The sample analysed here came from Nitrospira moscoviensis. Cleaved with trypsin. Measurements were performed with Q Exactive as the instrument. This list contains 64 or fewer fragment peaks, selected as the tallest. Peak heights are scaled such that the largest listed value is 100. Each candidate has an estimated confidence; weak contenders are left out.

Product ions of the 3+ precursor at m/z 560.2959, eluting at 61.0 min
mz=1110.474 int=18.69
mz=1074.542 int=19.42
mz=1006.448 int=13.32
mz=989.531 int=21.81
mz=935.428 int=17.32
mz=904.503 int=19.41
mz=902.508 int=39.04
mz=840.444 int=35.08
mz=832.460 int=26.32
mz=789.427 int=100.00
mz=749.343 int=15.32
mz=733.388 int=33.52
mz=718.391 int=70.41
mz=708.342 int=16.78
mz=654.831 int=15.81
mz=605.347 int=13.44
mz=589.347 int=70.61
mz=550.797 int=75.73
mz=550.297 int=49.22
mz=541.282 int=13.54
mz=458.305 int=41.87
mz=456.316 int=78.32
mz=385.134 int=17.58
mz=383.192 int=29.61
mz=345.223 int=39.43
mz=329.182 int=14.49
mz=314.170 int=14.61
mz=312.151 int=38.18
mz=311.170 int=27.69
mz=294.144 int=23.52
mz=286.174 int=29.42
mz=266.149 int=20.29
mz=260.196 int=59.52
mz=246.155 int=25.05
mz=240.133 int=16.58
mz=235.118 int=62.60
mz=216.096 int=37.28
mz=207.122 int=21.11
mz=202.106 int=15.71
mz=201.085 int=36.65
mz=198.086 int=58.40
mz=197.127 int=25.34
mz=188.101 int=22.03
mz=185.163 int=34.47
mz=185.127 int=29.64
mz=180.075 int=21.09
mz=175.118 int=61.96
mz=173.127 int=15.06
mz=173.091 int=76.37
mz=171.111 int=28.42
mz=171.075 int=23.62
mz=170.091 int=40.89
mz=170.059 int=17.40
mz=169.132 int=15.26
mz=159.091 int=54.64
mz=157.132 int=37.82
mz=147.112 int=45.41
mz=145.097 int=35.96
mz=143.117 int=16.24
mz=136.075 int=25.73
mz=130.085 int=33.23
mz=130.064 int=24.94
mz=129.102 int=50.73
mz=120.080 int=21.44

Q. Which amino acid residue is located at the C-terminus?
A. K, lysine.

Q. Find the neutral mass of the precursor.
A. 1677.866 Da, calculated as (m/z − 1.00728) × 3.

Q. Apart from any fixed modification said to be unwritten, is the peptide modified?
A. No modification to report.

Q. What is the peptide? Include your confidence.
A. IGSLPHSFPDGDPVLK (0.99)

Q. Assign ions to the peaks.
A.
120.080,imm F
129.102,y1-H2O
130.085,y1-NH3
143.117,a2
147.112,y1
171.111,b2
240.133,b3-H2O
260.196,y2
286.174,y5++
456.316,y4
605.347,b6
654.831,y12++
840.444,y8
1074.542,y10
Likely also present: QSLAEMIVAR, 2+, precursor 559.30. Ions: y1 175.118, b2 216.096, y2 246.155, b3 329.182, y3 345.223, y4 458.305, y5 589.347, y6 718.391, y7 789.427, y8 902.508